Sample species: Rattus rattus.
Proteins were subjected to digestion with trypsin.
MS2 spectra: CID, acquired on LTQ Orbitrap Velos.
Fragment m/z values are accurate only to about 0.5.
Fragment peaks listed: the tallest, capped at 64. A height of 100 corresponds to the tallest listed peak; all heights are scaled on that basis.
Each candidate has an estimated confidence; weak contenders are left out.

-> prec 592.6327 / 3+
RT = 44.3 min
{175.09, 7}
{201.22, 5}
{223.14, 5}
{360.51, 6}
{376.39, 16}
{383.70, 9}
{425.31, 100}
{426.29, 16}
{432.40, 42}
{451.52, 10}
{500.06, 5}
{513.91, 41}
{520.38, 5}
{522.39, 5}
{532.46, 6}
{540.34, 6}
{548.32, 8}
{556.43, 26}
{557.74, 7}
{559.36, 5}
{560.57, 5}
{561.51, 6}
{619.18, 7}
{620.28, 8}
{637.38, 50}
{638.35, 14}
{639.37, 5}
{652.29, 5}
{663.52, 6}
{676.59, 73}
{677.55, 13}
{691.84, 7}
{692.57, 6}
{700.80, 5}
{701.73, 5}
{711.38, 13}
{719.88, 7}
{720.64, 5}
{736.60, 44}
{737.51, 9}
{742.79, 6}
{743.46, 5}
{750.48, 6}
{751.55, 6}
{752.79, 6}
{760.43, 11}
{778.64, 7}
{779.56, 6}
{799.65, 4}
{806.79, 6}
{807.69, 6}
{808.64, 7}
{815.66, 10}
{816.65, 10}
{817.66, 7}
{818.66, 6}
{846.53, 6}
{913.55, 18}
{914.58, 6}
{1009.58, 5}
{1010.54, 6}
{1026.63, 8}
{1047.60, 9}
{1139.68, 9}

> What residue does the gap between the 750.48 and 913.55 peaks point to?
gap=163.07; residue=tyrosine (Y); residue mass=163.06

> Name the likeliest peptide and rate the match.
[+304.2054]-ATDRDYIPDSYR
Match confidence: near certain

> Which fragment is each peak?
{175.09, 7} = unknown
{201.22, 5} = unknown
{223.14, 5} = unknown
{360.51, 6} = unknown
{376.39, 16} = b1
{383.70, 9} = unknown
{425.31, 100} = y3
{426.29, 16} = y3 13C
{432.40, 42} = b5^2+
{451.52, 10} = unknown
{500.06, 5} = unknown
{513.91, 41} = b6^2+
{520.38, 5} = unknown
{522.39, 5} = y4-H2O
{532.46, 6} = unknown
{540.34, 6} = y4
{548.32, 8} = unknown
{556.43, 26} = unknown
{557.74, 7} = unknown
{559.36, 5} = unknown
{560.57, 5} = unknown
{561.51, 6} = unknown
{619.18, 7} = unknown
{620.28, 8} = y5-NH3
{637.38, 50} = y5
{638.35, 14} = y5 13C
{639.37, 5} = unknown
{652.29, 5} = unknown
{663.52, 6} = unknown
{676.59, 73} = b9^2+
{677.55, 13} = unknown
{691.84, 7} = unknown
{692.57, 6} = unknown
{700.80, 5} = unknown
{701.73, 5} = unknown
{711.38, 13} = unknown
{719.88, 7} = b10^2+
{720.64, 5} = unknown
{736.60, 44} = unknown
{737.51, 9} = unknown
{742.79, 6} = unknown
{743.46, 5} = unknown
{750.48, 6} = y6
{751.55, 6} = unknown
{752.79, 6} = unknown
{760.43, 11} = unknown
{778.64, 7} = unknown
{779.56, 6} = unknown
{799.65, 4} = unknown
{806.79, 6} = unknown
{807.69, 6} = unknown
{808.64, 7} = unknown
{815.66, 10} = unknown
{816.65, 10} = unknown
{817.66, 7} = unknown
{818.66, 6} = unknown
{846.53, 6} = b5-NH3
{913.55, 18} = y7
{914.58, 6} = y7 13C
{1009.58, 5} = b6-NH3
{1010.54, 6} = y8-H2O
{1026.63, 8} = b6
{1047.60, 9} = unknown
{1139.68, 9} = b7

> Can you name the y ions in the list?
y3, y4, y5, y6 and y7.

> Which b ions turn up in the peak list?
b1, b5, b6, b7, b9 and b10.

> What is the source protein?
Proline-rich coiled-coil 2B (Prrc2b, D3ZZ51, Rattus norvegicus), residues 1270 to 1281.

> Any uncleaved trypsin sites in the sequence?
Total missed: 1 (after R4).